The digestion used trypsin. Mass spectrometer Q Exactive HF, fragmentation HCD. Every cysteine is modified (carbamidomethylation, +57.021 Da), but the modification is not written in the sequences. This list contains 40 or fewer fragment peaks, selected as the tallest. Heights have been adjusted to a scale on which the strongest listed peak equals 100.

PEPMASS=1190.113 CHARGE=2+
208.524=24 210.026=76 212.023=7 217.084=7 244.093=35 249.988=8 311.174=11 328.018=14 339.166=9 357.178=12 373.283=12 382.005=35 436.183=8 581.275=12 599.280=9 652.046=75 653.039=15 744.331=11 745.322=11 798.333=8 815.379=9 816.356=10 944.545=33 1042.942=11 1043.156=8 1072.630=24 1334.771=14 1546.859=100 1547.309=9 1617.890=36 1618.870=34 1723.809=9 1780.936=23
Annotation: 244.093 (b2); 339.166 (b3-H2O); 357.178 (b3); 373.283 (y3); 581.275 (b5-H2O); 599.280 (b5); 744.331 (b6-H2O); 745.322 (b6-NH3); 816.356 (b7-NH3); 944.545 (y9); 1072.630 (y10); 1334.771 (y12); 1546.859 (y14); 1617.890 (y15)
Rank 1: ENLNQYAPDYVKGTAVNELIK
Conf.: 0.90
PTMs: none
Theoretical neutral mass: 2378.2118 Da
Cleavages seen: 9 of 20
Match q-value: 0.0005
Precursor neutral mass: 2378.211 Da
Residues the ladder does not order: E1-N2, N4-Q5, P8-D9, Y10-V11, G13-E18, L19-K21